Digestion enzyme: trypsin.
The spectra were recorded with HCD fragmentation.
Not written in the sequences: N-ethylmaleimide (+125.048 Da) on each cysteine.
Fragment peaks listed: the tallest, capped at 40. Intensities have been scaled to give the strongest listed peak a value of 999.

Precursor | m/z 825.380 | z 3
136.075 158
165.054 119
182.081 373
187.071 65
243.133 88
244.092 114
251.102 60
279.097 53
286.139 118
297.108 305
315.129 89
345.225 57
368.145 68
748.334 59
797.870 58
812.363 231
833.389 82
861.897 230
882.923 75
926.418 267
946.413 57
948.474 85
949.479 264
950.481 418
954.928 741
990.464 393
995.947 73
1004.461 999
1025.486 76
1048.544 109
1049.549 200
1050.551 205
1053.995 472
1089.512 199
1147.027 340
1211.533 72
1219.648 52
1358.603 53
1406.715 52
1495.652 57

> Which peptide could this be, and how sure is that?
  NEAVDMTHLAEFHQVEGVVADY | almost certain

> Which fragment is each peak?
182.081: y1+; 297.108: y2+; 368.145: y3+; 244.092: b2+; 315.129: b3+; 1211.533: b11+; 1358.603: b12+; 1495.652: b13+; 748.334: b13++; 812.363: b14++; 861.897: b15++; 926.418: b16++; 954.928: b17++; 1004.461: b18++; 1053.995: b19++; 1089.512: b20++; 1147.027: b21++; 279.097: y2-H2O+; 946.413: b17-NH3++; 995.947: b18-NH3++; 187.071: int(EG); 286.139: int(AVD); 136.075: immonium Y

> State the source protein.
phenylalanine--tRNA ligase (RHTO0S_01e08614g, A0A061AE55, Rhodotorula toruloides), residues 388 to 409 (not unique: other genes encoding it, 1).

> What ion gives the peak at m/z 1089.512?
At m/z 1089.512: b20++, corresponding to the first 20 residues (NEAVDMTHLAEFHQVEGVVA), charge 2+.

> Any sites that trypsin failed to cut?
No.

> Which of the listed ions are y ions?
y1, y2 and y3.